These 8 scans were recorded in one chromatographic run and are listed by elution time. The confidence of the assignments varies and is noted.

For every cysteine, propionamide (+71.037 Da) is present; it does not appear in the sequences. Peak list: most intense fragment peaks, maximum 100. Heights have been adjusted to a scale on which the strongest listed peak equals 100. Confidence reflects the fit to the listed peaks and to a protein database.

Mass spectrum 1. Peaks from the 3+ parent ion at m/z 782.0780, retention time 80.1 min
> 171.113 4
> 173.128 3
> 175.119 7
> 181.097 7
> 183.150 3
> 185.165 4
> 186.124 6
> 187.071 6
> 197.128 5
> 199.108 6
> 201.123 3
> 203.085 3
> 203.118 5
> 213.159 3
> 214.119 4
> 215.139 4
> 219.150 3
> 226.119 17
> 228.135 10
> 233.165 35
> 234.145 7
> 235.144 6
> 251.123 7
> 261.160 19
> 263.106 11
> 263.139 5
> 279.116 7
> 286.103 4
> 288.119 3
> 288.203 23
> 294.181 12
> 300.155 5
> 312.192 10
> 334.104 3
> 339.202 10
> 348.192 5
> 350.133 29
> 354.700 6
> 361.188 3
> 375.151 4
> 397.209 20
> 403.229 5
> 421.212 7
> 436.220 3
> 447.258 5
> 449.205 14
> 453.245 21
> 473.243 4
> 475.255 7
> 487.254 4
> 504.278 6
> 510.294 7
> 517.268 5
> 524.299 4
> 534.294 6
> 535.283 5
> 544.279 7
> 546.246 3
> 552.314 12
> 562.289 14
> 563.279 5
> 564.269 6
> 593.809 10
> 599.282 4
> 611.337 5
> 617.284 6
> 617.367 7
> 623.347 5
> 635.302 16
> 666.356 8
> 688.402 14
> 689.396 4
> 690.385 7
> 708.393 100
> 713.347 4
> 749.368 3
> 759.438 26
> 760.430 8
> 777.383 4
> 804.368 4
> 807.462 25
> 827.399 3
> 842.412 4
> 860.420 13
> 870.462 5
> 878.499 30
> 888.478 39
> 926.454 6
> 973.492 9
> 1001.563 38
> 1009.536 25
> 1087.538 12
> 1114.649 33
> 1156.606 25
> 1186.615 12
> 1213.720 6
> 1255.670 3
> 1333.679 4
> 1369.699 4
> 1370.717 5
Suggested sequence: FLSSEAPQINVFMAVPTIYSK selected as M+2 [99%]
Mods: none
Order not shown by the fragments: F1-L2, S4-E5, P7-Q8, S20-K21
Matched peaks: 171.113 int. AV, 173.128 int. LS-CO, 186.124 int. NV-CO, 197.128 int. VP, 199.108 y3++, 201.123 int. LS, 203.085 int. MA, 214.119 int. NV, 215.139 int. TI, 226.119 int. PQ, 228.135 int. IN, 233.165 a2, 234.145 y2, 251.123 int. FM-CO, 261.160 b2, 279.116 int. FM, 288.119 int. SEA, 294.181 int. PTI-H2O, 312.192 int. PTI, 339.202 int. PQI, 348.192 b3, 354.700 y6++, 361.188 int. NVF, 375.151 int. SSEA, 397.209 y3, 453.245 int. PQIN, 475.255 int. PTIY, 510.294 y4, 552.314 int. PQINV, 562.289 int. PTIYS, 564.269 b5, 611.337 y5, 635.302 b6, 690.385 y6-H2O, 708.393 y6, 807.462 y7, 842.412 b8-H2O, 860.420 b8, 878.499 y8, 973.492 b9, 1009.536 y9, 1087.538 b10, 1156.606 y10, 1186.615 b11, 1255.670 y11, 1333.679 b12

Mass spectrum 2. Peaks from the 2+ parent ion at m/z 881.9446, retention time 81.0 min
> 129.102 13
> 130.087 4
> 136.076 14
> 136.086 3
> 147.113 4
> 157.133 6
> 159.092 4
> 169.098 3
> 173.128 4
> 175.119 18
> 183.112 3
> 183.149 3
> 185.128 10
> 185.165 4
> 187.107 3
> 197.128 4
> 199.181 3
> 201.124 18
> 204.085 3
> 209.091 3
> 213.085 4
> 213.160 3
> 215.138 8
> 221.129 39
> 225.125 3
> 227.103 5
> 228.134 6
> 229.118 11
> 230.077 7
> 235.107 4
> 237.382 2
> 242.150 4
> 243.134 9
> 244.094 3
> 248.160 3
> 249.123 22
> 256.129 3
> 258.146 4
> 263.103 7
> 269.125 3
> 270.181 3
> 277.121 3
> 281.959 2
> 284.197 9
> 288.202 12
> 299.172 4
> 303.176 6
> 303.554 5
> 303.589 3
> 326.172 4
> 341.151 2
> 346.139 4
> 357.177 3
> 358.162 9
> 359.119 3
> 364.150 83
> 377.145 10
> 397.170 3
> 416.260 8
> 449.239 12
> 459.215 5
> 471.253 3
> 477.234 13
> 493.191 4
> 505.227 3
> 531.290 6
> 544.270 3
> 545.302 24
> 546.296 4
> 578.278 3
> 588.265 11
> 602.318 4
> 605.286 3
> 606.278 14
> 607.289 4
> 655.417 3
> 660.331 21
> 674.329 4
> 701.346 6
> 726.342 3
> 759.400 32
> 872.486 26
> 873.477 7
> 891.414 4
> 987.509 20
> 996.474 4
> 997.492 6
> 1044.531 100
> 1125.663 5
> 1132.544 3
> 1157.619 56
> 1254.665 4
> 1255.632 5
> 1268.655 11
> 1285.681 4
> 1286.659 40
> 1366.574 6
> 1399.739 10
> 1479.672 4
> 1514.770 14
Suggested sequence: TFDIQ[Deamidated]LGDIVDEIQR [99%]
Mods: deamidation on Q5
Order not shown by the fragments: T1-F2
Matched peaks: 175.119 y1, 185.165 int. IV-CO, 201.124 int. DI-CO, 213.160 int. IV, 215.138 int. IQ[Deamidated]-CO, 221.129 a2, 229.118 int. DI, 235.107 int. FD-CO, 242.150 int. IQ, 243.134 int. IQ[Deamidated], 249.123 b2, 263.103 int. FD, 303.176 y2, 346.139 b3-H2O, 358.162 int. DIQ[Deamidated], 364.150 b3, 416.260 y3, 449.239 a4, 477.234 b4, 505.227 int. FDIQ[Deamidated], 545.302 y4, 578.278 a5, 588.265 b5-H2O, 606.278 b5, 660.331 y5, 701.346 b6-H2O, 759.400 y6, 872.486 y7, 891.414 b8, 987.509 y8, 1044.531 y9, 1157.619 y10, 1268.655 y11-H2O, 1286.659 y11, 1399.739 y12, 1514.770 y13

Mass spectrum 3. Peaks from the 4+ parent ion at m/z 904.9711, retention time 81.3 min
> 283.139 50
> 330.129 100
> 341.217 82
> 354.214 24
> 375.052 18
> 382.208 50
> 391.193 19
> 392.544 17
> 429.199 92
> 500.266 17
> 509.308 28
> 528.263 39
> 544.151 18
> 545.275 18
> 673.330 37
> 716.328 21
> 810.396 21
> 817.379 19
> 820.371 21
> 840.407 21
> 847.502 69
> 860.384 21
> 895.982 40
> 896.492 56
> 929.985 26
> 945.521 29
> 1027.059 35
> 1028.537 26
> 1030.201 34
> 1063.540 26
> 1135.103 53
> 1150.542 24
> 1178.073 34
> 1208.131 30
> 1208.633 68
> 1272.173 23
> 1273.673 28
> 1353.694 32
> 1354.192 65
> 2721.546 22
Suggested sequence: AEEVVPNAVYQFSQYVCEQTGLKLPQLPAPPK selected as M+2 [85%] / AEEVVPNAVYQFSQ[Deamidated]YVCEQTGLKLPQLPAPPK selected as M+1 [5%]
Mods: only the fixed ones
Order not shown by the fragments: A1-E3, P6-A8, F12-Q14, C17-L24, P25-L27, P28-A29, P30-K32
Matched peaks for the leading candidate: 283.139 int. PNA, 330.129 b3, 341.217 y3, 382.208 int. VPNA, 391.193 int. VYQ, 429.199 b4, 500.266 a5, 509.308 y5, 528.263 b5, 673.330 int. PNAVYQ, 810.396 b8, 847.502 y8, 895.982 y16++, 945.521 y17++, 1027.059 y18++, 1208.131 y21++, 1208.633 y21++ isotope, 1272.173 y22++, 1353.694 y23++, 1354.192 y23++ isotope

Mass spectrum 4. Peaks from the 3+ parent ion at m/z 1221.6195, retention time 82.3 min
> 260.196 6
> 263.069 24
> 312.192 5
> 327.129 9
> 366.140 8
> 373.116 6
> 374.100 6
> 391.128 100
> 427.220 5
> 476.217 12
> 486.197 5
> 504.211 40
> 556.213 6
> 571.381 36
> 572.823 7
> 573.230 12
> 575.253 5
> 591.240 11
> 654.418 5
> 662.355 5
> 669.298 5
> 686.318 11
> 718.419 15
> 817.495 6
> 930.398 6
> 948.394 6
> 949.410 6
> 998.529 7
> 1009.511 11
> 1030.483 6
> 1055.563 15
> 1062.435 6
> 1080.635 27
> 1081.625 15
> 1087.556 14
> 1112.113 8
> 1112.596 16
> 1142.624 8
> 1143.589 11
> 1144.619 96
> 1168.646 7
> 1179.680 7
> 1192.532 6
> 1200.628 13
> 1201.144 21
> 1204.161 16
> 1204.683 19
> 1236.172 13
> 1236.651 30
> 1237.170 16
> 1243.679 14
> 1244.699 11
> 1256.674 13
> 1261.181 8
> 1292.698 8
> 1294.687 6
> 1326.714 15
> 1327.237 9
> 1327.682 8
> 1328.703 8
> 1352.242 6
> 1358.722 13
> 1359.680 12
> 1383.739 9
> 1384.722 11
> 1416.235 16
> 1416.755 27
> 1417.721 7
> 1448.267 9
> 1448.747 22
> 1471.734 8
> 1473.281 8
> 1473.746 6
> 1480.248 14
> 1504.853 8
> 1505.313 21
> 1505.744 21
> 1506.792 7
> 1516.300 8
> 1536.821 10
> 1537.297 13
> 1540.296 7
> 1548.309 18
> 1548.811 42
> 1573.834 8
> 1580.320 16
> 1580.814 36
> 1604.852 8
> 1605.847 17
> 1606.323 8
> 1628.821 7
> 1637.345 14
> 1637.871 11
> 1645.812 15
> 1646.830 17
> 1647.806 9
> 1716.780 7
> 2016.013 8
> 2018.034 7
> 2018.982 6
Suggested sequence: M[Oxidation]DQLSLEDMLAILRPSLTNMDVPTEVM[Dioxidation]PTIIK [35%]
Matched peaks: 260.196 y2, 263.069 b2, 312.192 int. PTI, 327.129 b3-CH4SO, 373.116 b3-H2O, 374.100 b3-NH3, 391.128 b3, 427.220 int. VPTE, 476.217 a4, 486.197 b4-H2O, 504.211 b4, 571.381 y5, 573.230 b5-H2O, 591.240 b5, 686.318 b6-H2O, 930.398 b8-H2O, 948.394 b8, 1009.511 y18++, 1087.556 y19++, 1142.624 y10-H2O, 1143.589 y10-NH3, 1192.532 b10, 1200.628 y21++, 1236.172 y22++, 1292.698 y23++, 1471.734 b13-H2O, 1480.248 y26++, 1505.744 y13, 1536.821 y27++, 1580.320 y28++, 1580.814 y28++ isotope, 1628.821 b14-NH3, 1645.812 b14, 2018.034 y18

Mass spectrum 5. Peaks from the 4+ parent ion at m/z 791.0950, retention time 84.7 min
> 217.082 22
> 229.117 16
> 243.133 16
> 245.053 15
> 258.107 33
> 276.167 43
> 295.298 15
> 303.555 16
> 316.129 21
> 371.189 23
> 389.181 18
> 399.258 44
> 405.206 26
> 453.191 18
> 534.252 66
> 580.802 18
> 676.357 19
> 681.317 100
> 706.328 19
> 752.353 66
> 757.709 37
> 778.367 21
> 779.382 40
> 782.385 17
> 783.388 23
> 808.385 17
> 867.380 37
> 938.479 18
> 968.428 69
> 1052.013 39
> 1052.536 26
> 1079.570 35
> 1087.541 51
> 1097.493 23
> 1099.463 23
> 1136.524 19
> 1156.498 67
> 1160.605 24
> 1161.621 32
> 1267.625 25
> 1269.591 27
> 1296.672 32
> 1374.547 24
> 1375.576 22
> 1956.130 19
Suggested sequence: FTLEESYDMEEFLQELGMTDAFEETR selected as M+1 [85%] / FTLEESYDMEEFLQ[Deamidated]ELGMTDAFEETR [5%]
Mods: none
Order not shown by the fragments: F1-E11, F12-E15, T25-R26
Matched peaks for the leading candidate: 276.167 y2, 371.189 int. LQE, 405.206 y3, 534.252 y4, 681.317 y5, 752.353 y6, 867.380 y7, 968.428 y8, 1099.463 y9, 1156.498 y10, 1269.591 y11, 1374.547 b11

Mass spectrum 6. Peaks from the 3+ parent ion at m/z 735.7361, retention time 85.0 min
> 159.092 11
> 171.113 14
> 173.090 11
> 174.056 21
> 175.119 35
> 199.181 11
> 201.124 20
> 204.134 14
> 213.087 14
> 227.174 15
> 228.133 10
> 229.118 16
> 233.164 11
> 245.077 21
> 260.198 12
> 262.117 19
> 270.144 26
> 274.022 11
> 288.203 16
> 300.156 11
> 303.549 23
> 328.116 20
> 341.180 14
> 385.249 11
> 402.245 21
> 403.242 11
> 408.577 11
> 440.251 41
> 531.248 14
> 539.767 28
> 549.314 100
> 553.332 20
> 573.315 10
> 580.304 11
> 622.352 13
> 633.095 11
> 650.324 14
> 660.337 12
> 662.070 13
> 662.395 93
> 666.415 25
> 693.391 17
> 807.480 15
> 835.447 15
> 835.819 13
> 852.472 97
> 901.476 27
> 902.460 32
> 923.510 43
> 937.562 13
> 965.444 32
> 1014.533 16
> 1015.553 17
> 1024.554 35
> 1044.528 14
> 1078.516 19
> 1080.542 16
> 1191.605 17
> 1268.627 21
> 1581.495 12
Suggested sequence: APTAVLLSALDETAW[Trp->Kynurenin]LFNLR [90%]
Mods: oxidation to kynurenine on W15
Order not shown by the fragments: A1-T3, S8-L10, D11-E12
Matched peaks: 159.092 imm. W, 171.113 int. AV, 173.090 int. TA, 175.119 y1, 199.181 int. LL-CO, 201.124 int. LS, 227.174 int. LL, 228.133 int. NL, 229.118 int. LD, 245.077 int. DE, 262.117 int. AW[Trp->Kynurenin], 270.144 b3, 288.203 y2, 300.156 int. ALD, 341.180 b4, 402.245 y3, 440.251 b5, 549.314 y4, 553.332 b6, 662.395 y5, 666.415 b7, 835.447 y6-NH3, 852.472 y6, 923.510 y7, 937.562 b10, 1024.554 y8, 1268.627 y10

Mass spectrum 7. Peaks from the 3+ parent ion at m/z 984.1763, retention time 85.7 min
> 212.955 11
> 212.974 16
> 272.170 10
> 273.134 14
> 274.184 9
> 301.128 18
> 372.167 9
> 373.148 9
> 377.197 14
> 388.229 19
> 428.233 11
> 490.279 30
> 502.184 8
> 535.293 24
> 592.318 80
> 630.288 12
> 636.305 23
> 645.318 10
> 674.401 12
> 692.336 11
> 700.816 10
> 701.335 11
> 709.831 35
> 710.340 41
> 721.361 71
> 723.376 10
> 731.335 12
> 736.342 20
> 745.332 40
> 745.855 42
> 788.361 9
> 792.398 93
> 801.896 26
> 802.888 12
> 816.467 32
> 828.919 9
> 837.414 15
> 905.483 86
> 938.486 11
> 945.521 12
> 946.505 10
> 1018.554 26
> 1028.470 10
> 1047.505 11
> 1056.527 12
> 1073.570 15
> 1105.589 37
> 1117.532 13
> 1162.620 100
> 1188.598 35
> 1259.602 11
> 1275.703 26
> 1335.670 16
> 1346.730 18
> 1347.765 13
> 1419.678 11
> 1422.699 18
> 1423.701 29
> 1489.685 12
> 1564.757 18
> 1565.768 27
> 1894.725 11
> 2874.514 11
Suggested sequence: VMDGTKLDWATAEALALGSLLAEGFNVR selected as M+2 [99%]
Mods: none
Order not shown by the fragments: V1-A10, T11-A12, V27-R28
Matched peaks: 274.184 y2, 373.148 int. DWA, 388.229 y3, 535.293 y4, 592.318 y5, 636.305 b12-H2O++, 645.318 b12++, 700.816 b13-H2O++, 709.831 b13++, 710.340 b13++ isotope, 721.361 y6, 736.342 b14-H2O++, 792.398 y7, 801.896 b15++, 837.414 b16++, 905.483 y8, 1018.554 y9, 1028.470 b9-H2O, 1105.589 y10, 1117.532 b10, 1162.620 y11, 1275.703 y12, 1346.730 y13, 1489.685 b14

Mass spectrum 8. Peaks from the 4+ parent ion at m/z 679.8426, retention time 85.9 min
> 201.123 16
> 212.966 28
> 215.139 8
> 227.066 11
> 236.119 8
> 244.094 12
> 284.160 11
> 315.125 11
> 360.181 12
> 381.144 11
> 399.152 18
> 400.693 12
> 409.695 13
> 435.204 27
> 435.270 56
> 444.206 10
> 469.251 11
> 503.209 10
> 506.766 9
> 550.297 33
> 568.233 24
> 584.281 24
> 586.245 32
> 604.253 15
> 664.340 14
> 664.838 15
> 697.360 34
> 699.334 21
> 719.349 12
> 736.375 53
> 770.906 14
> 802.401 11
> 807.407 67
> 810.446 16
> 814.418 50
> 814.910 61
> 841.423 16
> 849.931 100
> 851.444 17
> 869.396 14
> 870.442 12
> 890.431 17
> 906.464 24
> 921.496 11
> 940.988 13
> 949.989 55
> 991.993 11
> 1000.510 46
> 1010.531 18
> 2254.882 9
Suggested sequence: not identified

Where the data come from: The sample was taken from Bos taurus. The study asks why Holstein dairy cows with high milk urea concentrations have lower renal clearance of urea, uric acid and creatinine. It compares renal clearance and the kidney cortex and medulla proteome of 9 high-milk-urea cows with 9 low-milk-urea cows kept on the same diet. Conditions of this sample: strain: German Holstein; material: kidney cortex and medulla; medium: total mixed ration, 15% crude protein. Proteins were subjected to digestion with trypsin. The mass spectrometer was Q Exactive HF.